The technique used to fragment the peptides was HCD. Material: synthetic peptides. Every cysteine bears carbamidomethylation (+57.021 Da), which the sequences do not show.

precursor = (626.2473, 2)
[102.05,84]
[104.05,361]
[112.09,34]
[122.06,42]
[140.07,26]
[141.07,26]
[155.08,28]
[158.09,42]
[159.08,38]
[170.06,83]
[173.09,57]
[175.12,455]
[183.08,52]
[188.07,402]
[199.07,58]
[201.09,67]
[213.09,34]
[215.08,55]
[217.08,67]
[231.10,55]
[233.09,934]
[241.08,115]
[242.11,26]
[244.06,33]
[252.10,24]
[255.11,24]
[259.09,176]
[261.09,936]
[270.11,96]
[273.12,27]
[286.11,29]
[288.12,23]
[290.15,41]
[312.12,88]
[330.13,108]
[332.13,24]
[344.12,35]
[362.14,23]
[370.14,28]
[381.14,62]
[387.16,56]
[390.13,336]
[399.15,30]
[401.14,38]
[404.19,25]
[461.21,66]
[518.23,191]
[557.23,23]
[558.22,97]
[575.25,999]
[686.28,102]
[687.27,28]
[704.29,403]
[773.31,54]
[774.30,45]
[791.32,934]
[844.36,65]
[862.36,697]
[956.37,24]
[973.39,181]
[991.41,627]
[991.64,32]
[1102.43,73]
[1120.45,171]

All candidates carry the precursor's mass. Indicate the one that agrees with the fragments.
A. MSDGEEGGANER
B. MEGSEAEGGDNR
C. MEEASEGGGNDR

C: MEEASEGGGNDR. b and y ion matches: 2 for A, 7 for B and 13 for C.

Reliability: 99%
Ions assigned:
| m/z | ion |
|---|---|
| 102.05 | Imm-E |
| 104.05 | Imm-M |
| 112.09 | Imm-R-NH3 |
| 141.07 | int. AS-H2O |
| 158.09 | y1-NH3 |
| 159.08 | int. AS |
| 173.09 | int. EA-CO |
| 175.12 | y1 |
| 183.08 | int. EA-H2O |
| 199.07 | int. SE-H2O |
| 201.09 | int. EA |
| 217.08 | int. SE |
| 231.10 | int. EE-CO |
| 233.09 | a2 |
| 241.08 | int. EE-H2O |
| 259.09 | int. EE |
| 261.09 | b2 |
| 270.11 | int. EAS-H2O |
| 273.12 | y2-NH3 |
| 286.11 | int. GGGN |
| 288.12 | int. EAS |
| 290.15 | y2 |
| 312.12 | int. EEA-H2O |
| 330.13 | int. EEA |
| 344.12 | int. GGND |
| 362.14 | a3 |
| 387.16 | y3-NH3 |
| 390.13 | b3 |
| 404.19 | y3 |
| 461.21 | y4 |
| 518.23 | y5 |
| 558.22 | y6-NH3 |
| 575.25 | y6 |
| 686.28 | y7-H2O |
| 687.27 | y7-NH3 |
| 704.29 | y7 |
| 773.31 | y8-H2O |
| 774.30 | y8-NH3 |
| 791.32 | y8 |
| 844.36 | y9-H2O |
| 862.36 | y9 |
| 973.39 | y10-H2O |
| 991.41 | y10 |
| 1102.43 | y11-H2O |
| 1120.45 | y11 |